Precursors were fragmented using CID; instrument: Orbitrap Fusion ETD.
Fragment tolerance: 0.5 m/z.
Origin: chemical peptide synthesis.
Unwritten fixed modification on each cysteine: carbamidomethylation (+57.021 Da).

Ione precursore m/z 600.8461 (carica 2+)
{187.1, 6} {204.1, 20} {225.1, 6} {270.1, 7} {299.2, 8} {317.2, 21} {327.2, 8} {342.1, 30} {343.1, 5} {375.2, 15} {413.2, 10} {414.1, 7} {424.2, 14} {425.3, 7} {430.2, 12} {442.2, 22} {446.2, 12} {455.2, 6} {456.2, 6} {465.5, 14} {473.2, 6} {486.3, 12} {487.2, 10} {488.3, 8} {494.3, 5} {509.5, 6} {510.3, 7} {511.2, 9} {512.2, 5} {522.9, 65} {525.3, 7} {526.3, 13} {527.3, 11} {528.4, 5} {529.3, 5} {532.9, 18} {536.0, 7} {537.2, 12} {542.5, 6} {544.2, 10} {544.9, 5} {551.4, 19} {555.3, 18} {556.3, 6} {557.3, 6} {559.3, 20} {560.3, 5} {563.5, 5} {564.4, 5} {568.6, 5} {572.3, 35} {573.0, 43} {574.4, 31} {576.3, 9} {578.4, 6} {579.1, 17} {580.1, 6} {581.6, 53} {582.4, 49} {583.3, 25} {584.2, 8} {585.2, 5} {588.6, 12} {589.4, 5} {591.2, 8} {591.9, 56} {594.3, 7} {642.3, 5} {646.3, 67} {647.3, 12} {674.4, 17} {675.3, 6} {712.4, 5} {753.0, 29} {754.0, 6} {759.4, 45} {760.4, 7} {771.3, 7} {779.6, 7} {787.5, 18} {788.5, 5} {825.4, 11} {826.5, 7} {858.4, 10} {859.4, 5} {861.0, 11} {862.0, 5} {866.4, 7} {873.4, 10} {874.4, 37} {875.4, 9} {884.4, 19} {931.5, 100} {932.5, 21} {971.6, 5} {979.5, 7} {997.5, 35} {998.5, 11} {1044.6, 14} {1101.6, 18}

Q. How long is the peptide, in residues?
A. Residues: 12.

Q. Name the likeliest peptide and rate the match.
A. VGLGDLSEIIGK
Certainty: very strong
Competing matches: none close

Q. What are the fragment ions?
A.
y2-NH3+: 187.1
y2+: 204.1
b3+: 270.1
a4+ or y3-H2O+: 299.2
y3+: 317.2
b4+: 327.2
y4-NH3+: 413.2
b5-H2O+: 424.2
y4+: 430.2
b5+: 442.2
y10++: 522.9
b6-H2O+: 537.2
y11++: 551.4
b6+: 555.3
b6+ isotope: 556.3
y5+: 559.3
y5+ isotope: 560.3
parent-H2O++: 591.9
b7+: 642.3
y6+: 646.3
y6+ isotope: 647.3
y7+: 759.4
y7+ isotope: 760.4
b8+: 771.3
b9-H2O+: 866.4
y8+: 874.4
y8+ isotope: 875.4
b9+: 884.4
y9+: 931.5
y9+ isotope: 932.5
b10-H2O+: 979.5
b10+: 997.5
b10+ isotope: 998.5
y10+: 1044.6
y11+: 1101.6

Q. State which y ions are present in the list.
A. y2, y3, y4, y5, y6, y7, y8, y9, y10 and y11.

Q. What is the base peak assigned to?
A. The identity of the m/z 931.5 peak is y9+: the last 9 residues (GDLSEIIGK), charge 1+.

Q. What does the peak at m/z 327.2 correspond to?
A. It is b4+ at m/z 327.2: the first 4 residues (VGLG), charge 1+.